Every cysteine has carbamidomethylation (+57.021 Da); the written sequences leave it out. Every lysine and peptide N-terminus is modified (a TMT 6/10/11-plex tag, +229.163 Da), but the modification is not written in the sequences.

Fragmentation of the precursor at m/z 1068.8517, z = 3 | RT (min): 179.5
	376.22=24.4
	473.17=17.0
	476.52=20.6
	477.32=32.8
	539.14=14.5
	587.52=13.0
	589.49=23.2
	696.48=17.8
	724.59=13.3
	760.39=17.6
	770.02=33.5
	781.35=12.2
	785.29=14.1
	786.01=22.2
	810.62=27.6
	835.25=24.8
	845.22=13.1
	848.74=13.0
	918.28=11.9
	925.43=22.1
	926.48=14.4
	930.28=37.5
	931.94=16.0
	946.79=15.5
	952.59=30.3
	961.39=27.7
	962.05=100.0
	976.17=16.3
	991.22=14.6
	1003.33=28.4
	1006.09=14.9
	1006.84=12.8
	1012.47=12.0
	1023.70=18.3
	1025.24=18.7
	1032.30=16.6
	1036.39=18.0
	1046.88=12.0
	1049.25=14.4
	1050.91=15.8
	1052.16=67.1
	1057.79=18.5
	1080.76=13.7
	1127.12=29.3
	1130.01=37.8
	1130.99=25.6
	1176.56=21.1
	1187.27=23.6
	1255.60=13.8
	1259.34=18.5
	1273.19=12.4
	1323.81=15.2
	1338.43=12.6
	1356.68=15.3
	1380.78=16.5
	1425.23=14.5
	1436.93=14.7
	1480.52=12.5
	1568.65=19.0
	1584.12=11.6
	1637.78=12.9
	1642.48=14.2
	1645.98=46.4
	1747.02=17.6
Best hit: DQIESMGGEFLTVNVTEDGN[Deamidated]GGGGYAK
Match probability: 0.45
Alternatives: DQIESMGGEFLTVN[Deamidated]VTEDGNGGGGYAK, 0.15
Too few site-determining ions to place the modification firmly.
Labelled peaks (first sequence): 477.32 is y8++, 376.22 is y1+, 925.43 is b15++, 1176.56 is b9+, 1568.65 is y14+, 473.17 is b2+, 976.17 is b16++, 1006.09 is y18-H2O++, 785.29 is y14++ or b5-NH3+, 724.59 is y5+, 781.35 is y6+

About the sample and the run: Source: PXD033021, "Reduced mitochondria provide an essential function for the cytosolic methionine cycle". The sample derives from Paratrimastix pyriformis. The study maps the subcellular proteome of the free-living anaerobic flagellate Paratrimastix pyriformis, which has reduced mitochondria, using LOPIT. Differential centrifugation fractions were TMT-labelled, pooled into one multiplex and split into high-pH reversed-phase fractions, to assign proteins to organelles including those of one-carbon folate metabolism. Experimental condition: material: cells; tmt channels: differential centrifugation subcellular fractions (LOPIT). Enzyme: trypsin. Fragmentation by CID; spectra measured on Orbitrap Fusion. Fragments were measured at unit resolution, so match them within 0.5 m/z.